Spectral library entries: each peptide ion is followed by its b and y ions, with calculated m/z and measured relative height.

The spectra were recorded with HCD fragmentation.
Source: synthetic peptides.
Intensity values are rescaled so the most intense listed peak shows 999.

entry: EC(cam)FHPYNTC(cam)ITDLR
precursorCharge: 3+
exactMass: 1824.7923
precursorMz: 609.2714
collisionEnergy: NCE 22
mass_to_charge: [175.119, 252.642, 288.203, 290.081, 309.184, 389.200, 403.230, 417.666, 437.149, 439.724, 474.687, 496.745, 504.278, 525.211, 574.208, 578.277, 605.226, 617.362, 626.803, 661.768, 671.261, 695.333, 712.292, 768.867, 769.806, 777.392, 834.324, 848.882, 878.440, 948.367, 992.483, 1049.415, 1209.445, 1252.599, 1322.529]
i: [25, 56, 432, 54, 104, 149, 140, 18, 6, 193, 50, 35, 999, 157, 109, 3, 125, 745, 128, 39, 3, 17, 19, 106, 32, 260, 19, 22, 65, 52, 22, 43, 43, 13, 5]
ion: ["y_1", "y_4^2", "y_2", "b_2", "y_5^2", "y_6^2", "y_3", "b_6^2", "b_3", "y_7^2", "b_7^2", "y_8^2", "y_4", "b_8^2", "b_4", "y_9^2", "b_9^2", "y_5", "y_10^2", "b_10^2", "b_5", "y_11^2", "b_11^2", "y_12^2", "b_12^2", "y_6", "b_6", "y_13^2", "y_7", "b_7", "y_8", "b_8", "b_9", "y_10", "b_10"]

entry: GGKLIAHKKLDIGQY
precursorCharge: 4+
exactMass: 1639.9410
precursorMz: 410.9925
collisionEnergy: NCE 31
mass_to_charge: [115.050, 182.081, 243.145, 322.187, 339.208, 349.566, 356.229, 387.908, 403.256, 425.603, 444.610, 466.942, 467.303, 469.313, 487.296, 523.845, 540.350, 581.359, 637.901, 666.411, 677.409, 708.356, 792.467, 805.504]
i: [39, 879, 149, 24, 143, 29, 375, 483, 71, 395, 999, 44, 89, 207, 143, 120, 158, 464, 147, 115, 75, 21, 28, 25]
ion: ["b_2", "y_1", "b_3", "y_8^3", "b_7^2", "b_10^3", "b_4", "b_11^3", "b_8^2", "b_12^3", "b_13^3", "y_12^3", "b_9^2", "b_5", "b_14^3", "b_10^2", "b_6", "b_11^2", "b_12^2", "b_13^2", "b_7", "y_6", "y_14^2", "b_8"]

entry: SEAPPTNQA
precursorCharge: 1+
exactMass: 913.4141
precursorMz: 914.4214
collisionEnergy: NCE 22
mass_to_charge: [288.119, 332.156, 385.172, 482.225, 530.257, 583.272, 627.310, 697.315, 698.347, 825.374]
i: [8, 3, 12, 5, 39, 32, 999, 100, 217, 153]
ion: ["b_3", "y_3", "b_4", "b_5", "y_5", "b_6", "y_6", "b_7", "y_7", "b_8"]

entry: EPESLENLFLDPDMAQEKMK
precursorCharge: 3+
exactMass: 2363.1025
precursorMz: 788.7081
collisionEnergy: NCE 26
mass_to_charge: [147.113, 539.257, 596.770, 653.312, 726.847, 783.389, 840.410, 865.427, 904.932, 912.431, 961.474, 1004.990, 1069.511, 1077.507, 1192.534]
i: [157, 560, 269, 240, 488, 437, 490, 78, 999, 157, 360, 264, 137, 388, 186]
ion: ["y_1", "y_9^2", "y_10^2", "y_11^2", "y_12^2", "y_13^2", "y_14^2", "y_7", "y_15^2", "b_8", "y_16^2", "y_17^2", "y_18^2", "y_9", "y_10"]

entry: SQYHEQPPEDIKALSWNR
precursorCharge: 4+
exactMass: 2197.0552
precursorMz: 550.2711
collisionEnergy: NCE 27
mass_to_charge: [175.119, 216.098, 289.162, 387.164, 435.691, 437.748, 443.570, 475.921, 484.217, 494.290, 516.220, 546.270, 551.804, 562.273, 607.308, 616.325, 661.662, 664.852, 675.357, 704.348, 713.378, 746.394, 773.321, 777.407, 841.928, 874.489]
i: [143, 330, 56, 132, 99, 115, 55, 767, 41, 429, 46, 318, 136, 218, 146, 216, 869, 923, 140, 91, 999, 323, 557, 78, 113, 77]
ion: ["y_1", "b_2", "y_2", "b_6^2", "b_7^2", "y_7^2", "y_11^3", "y_12^3", "b_8^2", "y_8^2", "b_4", "b_14^3", "y_9^2", "y_4", "y_15^3", "y_10^2", "y_16^3", "y_11^2", "y_5", "y_17^3", "y_12^2", "y_6", "b_6", "y_13^2", "y_14^2", "y_7"]

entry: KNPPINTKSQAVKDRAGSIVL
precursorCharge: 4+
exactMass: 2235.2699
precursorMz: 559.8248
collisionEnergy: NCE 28
mass_to_charge: [132.102, 231.170, 243.145, 340.198, 437.251, 479.788, 490.780, 491.291, 550.335, 554.809, 559.985, 590.328, 631.682, 633.034, 639.862, 664.378, 665.385, 669.376, 672.386, 702.399, 703.399, 736.433, 765.425, 830.473, 843.979, 947.019, 949.047, 958.568, 1003.561]
i: [435, 165, 103, 16, 22, 7, 19, 35, 23, 15, 24, 39, 195, 20, 19, 84, 189, 999, 34, 504, 161, 12, 10, 8, 10, 28, 22, 10, 34]
ion: ["y_1", "y_2", "b_2", "b_3", "b_4", "y_9^2", "b_9^2", "y_14^3", "b_5", "b_10^2", "b_15^3", "b_11^2", "b_18^3", "y_18^3", "b_12^2", "b_6", "y_19^3", "b_19^3", "y_13^2", "b_20^3", "y_20^3", "y_14^2", "b_7", "y_8", "y_16^2", "b_18^2", "y_18^2", "y_9", "b_19^2"]

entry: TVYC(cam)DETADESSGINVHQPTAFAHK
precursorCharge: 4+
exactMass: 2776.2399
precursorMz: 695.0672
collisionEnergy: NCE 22
mass_to_charge: [147.113, 201.123, 284.172, 355.209, 364.187, 386.211, 473.921, 502.932, 518.770, 524.217, 531.943, 568.304, 573.314, 574.957, 613.299, 625.325, 636.978, 681.867, 710.378, 753.894, 768.287, 771.415, 797.410, 805.361, 859.715, 861.932, 869.335, 919.445, 940.372, 954.964, 1005.487, 1036.532, 1055.399, 1127.522, 1184.441]
i: [12, 350, 14, 13, 64, 17, 20, 87, 48, 57, 134, 44, 15, 51, 122, 230, 70, 184, 783, 833, 124, 84, 999, 64, 396, 249, 139, 347, 97, 82, 21, 21, 140, 31, 35]
ion: ["y_1", "b_2", "y_2", "y_3", "b_3", "y_7^2", "y_13^3", "y_14^3", "y_9^2", "b_4", "y_15^3", "y_10^2", "y_5", "y_16^3", "y_17^3", "y_11^2", "y_18^3", "y_12^2", "y_13^2", "y_14^2", "b_6", "y_7", "y_15^2", "y_22^3", "y_23^3", "y_16^2", "b_7", "y_17^2", "b_8", "y_18^2", "y_19^2", "y_9", "b_9", "y_21^2", "b_10"]

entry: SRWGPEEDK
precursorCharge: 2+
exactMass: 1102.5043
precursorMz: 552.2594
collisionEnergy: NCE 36
mass_to_charge: [147.113, 244.140, 262.140, 292.651, 357.172, 391.182, 421.693, 430.220, 430.693, 479.207, 487.241, 508.743, 520.225, 584.294, 617.278, 674.299, 713.337, 842.379, 860.378, 957.406]
i: [762, 334, 922, 75, 47, 151, 22, 114, 5, 9, 511, 38, 32, 81, 138, 183, 999, 674, 203, 759]
ion: ["y_1", "b_2", "y_2", "b_5^2", "b_6^2", "y_3", "b_7^2", "b_3", "y_7^2", "b_8^2", "b_4", "y_8^2", "y_4", "b_5", "y_5", "y_6", "b_6", "b_7", "y_7", "b_8"]

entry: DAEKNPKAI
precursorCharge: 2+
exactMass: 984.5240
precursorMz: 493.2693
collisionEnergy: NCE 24
mass_to_charge: [132.102, 187.071, 203.139, 316.114, 331.234, 335.716, 392.203, 400.237, 427.722, 428.287, 435.756, 444.209, 542.330, 558.252, 655.305, 670.425, 783.400, 799.467, 854.437]
i: [178, 457, 757, 223, 46, 167, 439, 319, 999, 352, 649, 215, 283, 439, 87, 344, 481, 240, 52]
ion: ["y_1", "b_2", "y_2", "b_3", "y_3", "y_6^2", "b_7^2", "y_7^2", "b_8^2", "y_4", "y_8^2", "b_4", "y_5", "b_5", "b_6", "y_6", "b_7", "y_7", "b_8"]